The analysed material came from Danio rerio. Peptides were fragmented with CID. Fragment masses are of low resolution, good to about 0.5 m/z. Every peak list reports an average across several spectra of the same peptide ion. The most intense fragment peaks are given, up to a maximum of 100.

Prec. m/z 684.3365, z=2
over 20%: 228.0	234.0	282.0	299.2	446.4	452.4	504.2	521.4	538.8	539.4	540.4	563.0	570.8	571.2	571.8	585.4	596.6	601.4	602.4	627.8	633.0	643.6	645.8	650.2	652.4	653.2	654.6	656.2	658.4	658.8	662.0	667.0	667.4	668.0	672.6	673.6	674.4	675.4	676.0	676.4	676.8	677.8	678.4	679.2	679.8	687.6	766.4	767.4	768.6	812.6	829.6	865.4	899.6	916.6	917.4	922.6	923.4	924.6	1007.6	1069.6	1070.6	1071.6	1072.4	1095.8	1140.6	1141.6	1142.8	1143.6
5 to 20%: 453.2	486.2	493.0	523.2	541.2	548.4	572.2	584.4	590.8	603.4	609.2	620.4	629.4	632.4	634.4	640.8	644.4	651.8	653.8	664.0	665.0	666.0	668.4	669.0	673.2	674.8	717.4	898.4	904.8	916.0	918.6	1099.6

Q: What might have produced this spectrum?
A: NLAM(+15.99)GVNLSSMSK [confident]

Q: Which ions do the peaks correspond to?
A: [(452.4, "y4"), (539.4, "y5 +S"), (652.4, "y6 +L"), (766.4, "y7 +N"), (865.4, "y8 +V"), (922.6, "y9 +G"), (1069.6, "y10 +M(+15.99)"), (1140.6, "y11 +A"), (570.8, "y11^2"), (299.2, "b3 +NLA"), (446.4, "b4 +M(+15.99)"), (602.4, "b6 +GV"), (829.6, "b8 +NL"), (916.6, "b9 +S"), (486.2, "b5-NH3"), (584.4, "b6-H2O"), (585.4, "b6-NH3"), (899.6, "b9-NH3"), (675.4, "precursor-H2O^2"), (453.2, "y4 isotope"), (540.4, "y5 isotope"), (603.4, "b6 isotope"), (767.4, "y7 isotope"), (917.4, "b9 isotope"), (923.4, "y9 isotope"), (1070.6, "y10 isotope"), (1141.6, "y11 isotope")]

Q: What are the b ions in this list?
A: b3, b4, b6, b8 and b9.

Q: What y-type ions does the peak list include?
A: y4, y5, y6, y7, y8, y9, y10 and y11.